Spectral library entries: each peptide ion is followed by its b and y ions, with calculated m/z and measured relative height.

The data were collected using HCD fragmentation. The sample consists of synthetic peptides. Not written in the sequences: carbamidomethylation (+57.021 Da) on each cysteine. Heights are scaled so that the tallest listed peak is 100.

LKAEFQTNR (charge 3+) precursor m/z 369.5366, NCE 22
175.119 6 y1
195.608 4 y3^2
221.637 1 b4^2
242.186 7 b2
259.638 2 y4^2
289.162 18 y2
295.171 8 b5^2
313.223 2 b3
333.172 4 y5^2
359.200 6 b6^2
390.210 100 y3
397.693 1 y6^2
409.724 1 b7^2
433.212 1 y7^2
442.266 16 b4
466.745 1 b8^2
497.259 27 y8^2
518.268 17 y4
589.334 8 b5
665.337 3 y5
717.393 2 b6
794.379 1 y6
865.416 1 y7

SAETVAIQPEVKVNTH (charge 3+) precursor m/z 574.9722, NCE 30
156.077 18 y1
159.076 48 b2
257.124 4 y2
288.119 17 b3
299.669 1 y5^2
349.203 2 y6^2
389.167 13 b4
413.725 1 y7^2
462.251 47 y8^2
470.236 20 y4
488.235 3 b5
526.280 10 y9^2
559.272 2 b6
582.822 11 y10^2
598.331 10 y5
618.341 40 y11^2
667.875 13 y12^2
697.399 9 y6
718.399 9 y13^2
782.920 4 y14^2
826.442 4 y7
897.468 1 b9
923.495 100 y8
1051.553 6 y9
1164.637 3 y10
1235.674 2 y11

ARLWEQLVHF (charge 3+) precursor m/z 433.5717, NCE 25
166.086 100 y1
228.146 7 b2
258.152 3 y4^2
264.158 14 b4^2
303.145 34 y2
322.182 3 y5^2
328.679 10 b5^2
341.230 13 b3
392.709 6 b6^2
402.214 21 y3
515.298 26 y4
527.309 48 b4
643.356 15 y5
656.352 30 b5
772.399 5 y6
784.410 12 b6

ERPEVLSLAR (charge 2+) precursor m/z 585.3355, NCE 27
175.119 17 y1
246.156 1 y2
286.151 31 b2
359.240 1 y3
406.219 1 b7^2
442.764 15 y8^2
446.272 3 y4
462.761 1 b8^2
498.280 1 b9^2
512.246 6 b4
520.814 100 y9^2
559.356 6 y5
611.315 2 b5
658.425 11 y6
787.467 1 y7
811.431 4 b7
884.520 51 y8
924.515 4 b8
995.552 13 b9

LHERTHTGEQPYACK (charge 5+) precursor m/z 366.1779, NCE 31
147.113 35 y1
251.150 36 b2
271.126 2 y4^2
307.143 57 y2
311.495 3 b8^3
319.652 8 y5^2
354.509 23 b9^3
378.181 100 y3
387.704 20 b6^2
397.195 9 b10^3
438.228 16 b7^2
466.738 32 b8^2
483.230 13 y12^3
531.260 86 b9^2
541.244 16 y4
595.289 19 b10^2
774.401 14 b6

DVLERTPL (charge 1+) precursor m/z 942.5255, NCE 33
215.103 28 b2
229.155 36 y2
328.187 26 b3
330.202 15 y3
457.229 14 b4
486.303 38 y4
613.330 70 b5
615.346 5 y5
714.378 34 b6
728.430 6 y6
811.431 4 b7
827.499 100 y7

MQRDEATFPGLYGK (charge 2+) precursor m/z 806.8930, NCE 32
147.113 30 y1
204.134 79 y2
367.198 71 y3
480.282 7 y4
531.234 8 b4
567.256 19 b10^2
634.356 78 y6
660.277 10 b5
781.424 8 y7
832.362 29 b7
979.430 100 b8
1076.483 6 b9
1133.504 43 b10
1246.589 42 b11
1409.652 25 b12

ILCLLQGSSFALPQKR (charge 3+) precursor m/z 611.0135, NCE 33
175.119 100 y1
227.175 46 b2
303.214 12 y2
387.206 64 b3
431.272 10 y3
528.325 85 y4
545.804 14 y10^2
609.833 29 y11^2
666.375 39 y12^2
712.446 30 y6
802.932 47 y14^2
859.475 38 y15^2
1090.600 35 y10
1218.659 12 y11

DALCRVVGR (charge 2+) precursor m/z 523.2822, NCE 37
175.119 15 y1
187.071 14 b2
232.140 9 y2
293.693 3 y5^2
300.155 4 b3
308.647 1 b5^2
331.209 8 y3
358.181 1 b6^2
373.708 3 y6^2
430.277 13 y4
460.186 1 b4
465.769 100 y8^2
586.378 1 y5
616.287 7 b5
715.356 4 b6
746.409 1 y6
814.424 4 b7
859.493 1 y7
871.445 5 b8

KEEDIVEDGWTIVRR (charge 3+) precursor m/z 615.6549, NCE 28
175.119 9 y1
258.145 5 b2
272.190 1 y4^2
322.714 1 y5^2
331.220 1 y2
387.187 4 b3
430.288 1 y3
444.264 63 y7^2
501.778 14 y8^2
502.214 8 b4
543.373 2 y4
566.299 7 y9^2
644.420 2 y5
672.375 32 y11^2
714.367 2 b6
729.889 22 y12^2
794.410 68 y13^2
835.923 5 b14^2
843.409 2 b7
858.931 100 y14^2
887.521 3 y7
958.436 9 b8
1015.458 1 b9

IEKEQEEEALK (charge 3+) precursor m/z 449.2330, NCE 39
147.113 100 y1
243.134 12 b2
260.197 48 y2
331.234 45 y3
460.277 29 y4
500.271 4 b4
552.283 17 y9^2
589.319 27 y5
616.804 3 y10^2
718.362 30 y6
757.373 3 b6
846.420 20 y7
975.463 35 y8
1086.495 2 b9

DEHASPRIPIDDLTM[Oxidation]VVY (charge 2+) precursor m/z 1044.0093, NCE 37
182.081 7 y1
281.150 4 y2
382.136 56 b3
453.173 30 b4
502.251 7 b9^2
540.205 22 b5
558.793 8 b10^2
616.307 16 b11^2
673.820 100 b12^2
730.362 36 b13^2
780.886 21 b14^2
793.359 12 b7
854.404 6 b15^2
906.443 16 b8
1116.580 8 b10
1231.607 13 b11
1346.634 19 b12
1459.718 3 b13

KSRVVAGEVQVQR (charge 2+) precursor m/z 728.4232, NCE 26
175.119 100 y1
372.235 62 b3
471.304 17 b4
527.804 19 b10^2
577.338 29 b11^2
620.860 39 y11^2
629.373 82 y5
827.473 70 b8
886.474 28 y8
985.543 21 y9
1084.611 52 y10
1281.727 61 b12